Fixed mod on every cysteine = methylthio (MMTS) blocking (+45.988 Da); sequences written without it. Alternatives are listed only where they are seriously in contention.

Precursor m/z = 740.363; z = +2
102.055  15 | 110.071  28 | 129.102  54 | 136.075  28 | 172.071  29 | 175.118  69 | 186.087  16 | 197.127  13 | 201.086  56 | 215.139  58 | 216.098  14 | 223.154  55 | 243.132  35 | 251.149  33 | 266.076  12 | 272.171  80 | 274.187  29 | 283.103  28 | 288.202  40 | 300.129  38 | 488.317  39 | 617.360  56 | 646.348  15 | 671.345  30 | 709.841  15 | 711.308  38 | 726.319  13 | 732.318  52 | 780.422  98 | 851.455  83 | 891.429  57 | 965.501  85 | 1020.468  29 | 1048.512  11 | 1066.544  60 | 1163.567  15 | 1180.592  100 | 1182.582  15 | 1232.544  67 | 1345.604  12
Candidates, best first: {"NGQNTNAYETVLR": 0.99}
Modified residues: none
Elemental formula: C61H98N20O23
Calculated mass: 1478.7114 Da
Explained intensity: 50%
Bond coverage: 10 of 12
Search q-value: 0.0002
Protein match: E3 ubiquitin-protein ligase listerin (RKR1, Q04781)
Species: Saccharomyces cerevisiae
Observed mass: 1478.711 Da
Assigned peaks: y1 (175.118) | y2 (288.202) | y4 (488.317) | y5 (617.360) | y6 (780.422) | y7 (851.455) | y8 (965.501) | y9 (1066.544) | y10 (1180.592) | b2 (172.071) | b3 (300.129) | y10-NH3 (1163.567) | b3-NH3 (283.103) | int(GQ) (186.087) | int(NT) (216.098) | imm(E) (102.055) | imm(Y) (136.075)

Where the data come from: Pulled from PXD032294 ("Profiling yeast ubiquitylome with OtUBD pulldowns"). The material is from Saccharomyces cerevisiae. Recorded for this sample: material: whole cell lysate, affinity pulldown eluate; medium: YPD; time: mid-exponential phase. The enzyme used for digestion was trypsin. Instrument used: Q Exactive.